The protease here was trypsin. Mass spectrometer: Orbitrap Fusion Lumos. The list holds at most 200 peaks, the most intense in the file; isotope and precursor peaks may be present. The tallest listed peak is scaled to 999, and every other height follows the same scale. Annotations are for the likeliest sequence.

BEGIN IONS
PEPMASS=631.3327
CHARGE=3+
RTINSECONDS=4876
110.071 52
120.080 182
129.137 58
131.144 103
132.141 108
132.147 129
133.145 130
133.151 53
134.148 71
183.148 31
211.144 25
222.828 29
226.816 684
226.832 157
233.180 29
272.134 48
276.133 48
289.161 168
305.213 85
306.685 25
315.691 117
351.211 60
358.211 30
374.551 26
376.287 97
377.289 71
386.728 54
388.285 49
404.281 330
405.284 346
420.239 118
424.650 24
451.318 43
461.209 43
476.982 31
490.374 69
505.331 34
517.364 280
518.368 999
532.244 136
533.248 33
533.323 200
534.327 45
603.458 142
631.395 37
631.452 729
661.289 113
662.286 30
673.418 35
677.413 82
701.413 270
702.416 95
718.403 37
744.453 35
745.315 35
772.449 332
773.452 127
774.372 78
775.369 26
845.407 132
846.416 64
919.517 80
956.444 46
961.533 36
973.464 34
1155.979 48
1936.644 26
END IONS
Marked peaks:
* 772.45 = b5
* 701.41 = b4
* 533.32 = b2
* 120.08 = imm F
* 289.16 = y2
* 532.24 = y5
* 845.41 = y8
* 133.15 = reporter
* 132.15 = reporter
* 773.45 = b5 isotope
* 420.24 = b1
* 661.29 = y6
* 132.14 = reporter
* 131.14 = reporter
* 702.42 = b4 isotope
* 305.21 = tag ion
* 919.52 = b6
* 774.37 = y7
* 134.15 = reporter
* 846.42 = y8 isotope
* 129.14 = reporter
* 133.15 = reporter
* 272.13 = y2-NH3
* 956.44 = y9-NH3
* 534.33 = b2 isotope
* 461.21 = y4
* 744.45 = a5
* 673.42 = a4
* 973.46 = y9
* 505.33 = a2
* 533.25 = y5 isotope
* 775.37 = y7 isotope
Rank 1: [TMTpro]-DLPAAFQALEAGDNR - 99%
Mods: a TMTpro tag on the N-terminus | Molecular formula: C76[13C]7H131N21[15N]2O27 | Share of listed intensity explained: 40% | Backbone bonds with an ion: 11 of 14 | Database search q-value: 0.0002 | Neutral mass: 1890.976 Da